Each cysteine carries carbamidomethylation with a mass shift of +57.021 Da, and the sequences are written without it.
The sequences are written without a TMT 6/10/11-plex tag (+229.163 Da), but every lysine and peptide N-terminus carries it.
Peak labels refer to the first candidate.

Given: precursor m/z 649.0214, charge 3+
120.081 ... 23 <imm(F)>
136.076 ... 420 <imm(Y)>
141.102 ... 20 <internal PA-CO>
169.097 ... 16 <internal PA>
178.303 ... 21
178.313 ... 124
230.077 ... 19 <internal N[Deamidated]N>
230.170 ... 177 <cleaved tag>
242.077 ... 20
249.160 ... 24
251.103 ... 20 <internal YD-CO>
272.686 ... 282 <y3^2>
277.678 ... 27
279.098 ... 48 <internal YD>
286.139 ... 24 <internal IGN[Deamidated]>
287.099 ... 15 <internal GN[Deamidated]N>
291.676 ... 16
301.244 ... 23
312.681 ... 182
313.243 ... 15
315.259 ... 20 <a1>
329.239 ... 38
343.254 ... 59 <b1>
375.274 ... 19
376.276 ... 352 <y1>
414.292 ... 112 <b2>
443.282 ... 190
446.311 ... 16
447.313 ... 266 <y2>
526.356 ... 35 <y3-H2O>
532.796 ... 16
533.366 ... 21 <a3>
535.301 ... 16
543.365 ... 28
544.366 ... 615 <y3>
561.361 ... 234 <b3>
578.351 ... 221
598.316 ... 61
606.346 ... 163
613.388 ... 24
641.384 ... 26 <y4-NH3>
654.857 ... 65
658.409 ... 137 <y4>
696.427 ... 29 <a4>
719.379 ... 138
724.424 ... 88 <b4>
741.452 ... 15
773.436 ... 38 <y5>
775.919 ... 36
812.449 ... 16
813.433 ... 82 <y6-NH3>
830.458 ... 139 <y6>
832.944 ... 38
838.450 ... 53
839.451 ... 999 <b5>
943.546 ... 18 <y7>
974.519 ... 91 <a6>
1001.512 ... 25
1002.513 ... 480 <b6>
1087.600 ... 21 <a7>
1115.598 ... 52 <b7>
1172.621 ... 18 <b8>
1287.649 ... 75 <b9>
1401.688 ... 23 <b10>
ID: LAFYDYIGN[Deamidated]NPAK (0.99)
PTMs: deamidation on N9 | Theoretical neutral mass: 1944.0399 Da | Bonds covered: 12 of 12

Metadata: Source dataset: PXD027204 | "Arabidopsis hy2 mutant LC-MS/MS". In terms of species, the sample is from Arabidopsis thaliana. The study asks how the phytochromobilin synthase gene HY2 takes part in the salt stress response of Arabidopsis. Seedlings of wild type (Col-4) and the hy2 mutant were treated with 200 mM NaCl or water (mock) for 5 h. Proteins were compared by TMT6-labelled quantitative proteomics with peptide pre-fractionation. Sample details: strain: Col-4; material: seedlings; genotype: wild type; medium: half-strength Murashige and Skoog, 1% sucrose, agar; fraction: 5. The proteins underwent trypsin digestion. MS2 spectra: HCD, acquired on Orbitrap Fusion Lumos.